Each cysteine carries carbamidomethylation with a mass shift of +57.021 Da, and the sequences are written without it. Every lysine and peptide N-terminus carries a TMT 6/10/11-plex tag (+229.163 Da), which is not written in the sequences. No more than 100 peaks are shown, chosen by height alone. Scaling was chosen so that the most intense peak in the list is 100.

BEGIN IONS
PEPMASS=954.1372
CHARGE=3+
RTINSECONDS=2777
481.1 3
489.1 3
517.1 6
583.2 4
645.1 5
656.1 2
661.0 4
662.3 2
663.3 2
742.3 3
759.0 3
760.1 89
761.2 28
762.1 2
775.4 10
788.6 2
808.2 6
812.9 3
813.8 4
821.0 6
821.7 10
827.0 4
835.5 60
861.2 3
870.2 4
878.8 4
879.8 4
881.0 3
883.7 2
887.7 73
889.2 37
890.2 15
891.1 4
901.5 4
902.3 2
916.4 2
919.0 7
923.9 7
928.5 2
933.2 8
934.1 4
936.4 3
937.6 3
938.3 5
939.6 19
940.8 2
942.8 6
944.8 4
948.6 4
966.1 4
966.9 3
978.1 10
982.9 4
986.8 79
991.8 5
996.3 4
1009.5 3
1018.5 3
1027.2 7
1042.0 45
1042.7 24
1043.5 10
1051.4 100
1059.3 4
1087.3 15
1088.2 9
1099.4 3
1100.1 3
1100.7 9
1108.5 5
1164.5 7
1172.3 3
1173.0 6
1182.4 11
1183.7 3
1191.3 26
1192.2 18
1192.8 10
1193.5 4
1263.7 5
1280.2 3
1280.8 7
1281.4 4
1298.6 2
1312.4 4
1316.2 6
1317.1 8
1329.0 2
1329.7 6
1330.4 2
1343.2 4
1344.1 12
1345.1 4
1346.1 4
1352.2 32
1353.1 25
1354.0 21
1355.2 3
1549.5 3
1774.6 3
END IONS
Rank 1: ASEQDEPTPQKPQSAFYYCR 99%
Monoisotopic mass: 2859.3903 Da
Mass error: -0.2 ppm
Bonds covered: 10 of 19
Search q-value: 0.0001
From protein: Ral GTPase-activating protein subunit alpha-1 (Ralgapa1, Q6GYP7)
Protein positions: 1746-1765
Residues the ladder does not order: A1-E3, P7-T8, P9-Q10, P12-A15, Y18-R20
Assignments: 661.0 -> y(4) | 808.2 -> y(5) | 1191.3 -> y(9) | 775.4 -> y(10)^2 | 887.7 -> y(12)^2 | 986.8 -> y(14)^2 | 1051.4 -> y(15)^2 | 1108.5 -> y(16)^2 | 517.1 -> b(3) | 645.1 -> b(4) | 760.1 -> b(5) | 889.2 -> b(6) | 1087.3 -> b(8) | 1312.4 -> b(10) | 835.5 -> b(11)^2 | 1100.7 -> b(16)^2 | 1182.4 -> b(17)^2 | 1042.0 -> y(15)-H2O^2 | 489.1 -> a(3) | 761.2 -> b(5) iso1 | 890.2 -> b(6) iso1 | 1088.2 -> b(8) iso1 | 1192.2 -> y(9) iso1

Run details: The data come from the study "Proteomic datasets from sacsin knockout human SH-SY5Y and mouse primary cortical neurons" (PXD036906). The sample was taken from Mus musculus. Proteolysis: trypsin. MS/MS fragmentation: CID. Fragment m/z values are accurate only to about 0.5.